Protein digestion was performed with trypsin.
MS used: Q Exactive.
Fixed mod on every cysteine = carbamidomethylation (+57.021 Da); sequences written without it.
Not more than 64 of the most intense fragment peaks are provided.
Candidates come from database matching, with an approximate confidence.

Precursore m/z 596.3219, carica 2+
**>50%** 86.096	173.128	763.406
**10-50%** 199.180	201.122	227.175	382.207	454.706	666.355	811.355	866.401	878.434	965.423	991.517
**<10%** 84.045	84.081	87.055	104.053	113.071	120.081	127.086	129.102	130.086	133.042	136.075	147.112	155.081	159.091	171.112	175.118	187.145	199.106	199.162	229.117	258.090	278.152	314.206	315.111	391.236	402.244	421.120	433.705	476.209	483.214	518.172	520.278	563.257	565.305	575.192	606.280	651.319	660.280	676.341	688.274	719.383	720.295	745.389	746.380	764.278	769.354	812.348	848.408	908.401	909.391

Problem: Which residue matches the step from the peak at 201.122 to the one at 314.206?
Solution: Spacing 113.084 -> leucine or isoleucine (L/I), residue mass 113.084.

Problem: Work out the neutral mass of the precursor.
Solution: The expression (m/z − 1.00728) × 2 evaluates to 1190.629 Da.

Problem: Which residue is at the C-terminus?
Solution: It is arginine (R).

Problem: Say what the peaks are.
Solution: y1+ = 175.118; y3+ = 402.244; y4+ = 565.305; y5+ = 666.355; y6+ = 763.406; y6++ = 382.207; y7+ = 878.434; y8+ = 991.517; b2+ = 201.122; b3+ = 314.206; y6-H2O+ = 745.389; y6-NH3+ = 746.380; a2+ = 173.128; int. PT-CO = 171.112; int. PT = 199.106; int. LL-CO = 199.180; int. LL = 227.175; int. LD = 229.117; int. PTYN = 476.209; imm. L/I = 86.096; imm. N = 87.055; imm. Y = 136.075

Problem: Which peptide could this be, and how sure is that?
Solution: SLLDPTYNIR (confidence 0.99)

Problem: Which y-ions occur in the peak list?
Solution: y1, y3, y4, y5, y6, y7 and y8.

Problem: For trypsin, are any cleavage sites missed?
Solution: No site was missed.